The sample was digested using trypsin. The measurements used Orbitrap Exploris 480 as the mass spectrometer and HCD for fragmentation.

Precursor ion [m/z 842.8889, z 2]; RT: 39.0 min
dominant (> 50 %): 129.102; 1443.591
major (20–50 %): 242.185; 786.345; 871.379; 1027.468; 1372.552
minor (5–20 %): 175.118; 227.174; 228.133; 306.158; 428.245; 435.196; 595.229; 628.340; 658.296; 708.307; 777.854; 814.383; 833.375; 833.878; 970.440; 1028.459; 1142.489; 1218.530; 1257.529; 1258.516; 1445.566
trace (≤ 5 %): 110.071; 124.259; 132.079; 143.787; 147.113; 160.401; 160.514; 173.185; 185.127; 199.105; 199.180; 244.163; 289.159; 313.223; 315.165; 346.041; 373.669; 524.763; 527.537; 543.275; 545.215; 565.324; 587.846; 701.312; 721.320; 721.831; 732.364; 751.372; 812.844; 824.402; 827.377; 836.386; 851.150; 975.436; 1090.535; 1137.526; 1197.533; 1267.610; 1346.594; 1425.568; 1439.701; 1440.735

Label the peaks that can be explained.
175.118: y1+; 242.185: b2+; 306.158: y2+; 313.223: b3+; 315.165: internal-KAD; 428.245: b4+; 435.196: y3+; 543.275: b5+; 595.229: y4+; 658.296: b6+; 708.307: y5+; 786.345: y13++; 814.383: b8+; 833.878: precursor-H2O++; 871.379: y6+; 970.440: y7+; 1027.468: y8+; 1090.535: b10+; 1142.489: y9+; 1257.529: y10+; 1372.552: y11+; 1425.568: y12-H2O+; 1443.591: y12+

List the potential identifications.
1. LKADDDGVYLC(cam)EMR: almost certain

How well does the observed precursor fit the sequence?
theoretical_mz=842.8871; error=+2.1 ppm.

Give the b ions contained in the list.
b2, b3, b4, b5, b6, b8 and b10.

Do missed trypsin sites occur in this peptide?
missed=1; after K2.

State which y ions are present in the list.
y1, y2, y3, y4, y5, y6, y7, y8, y9, y10, y11, y12 and y13.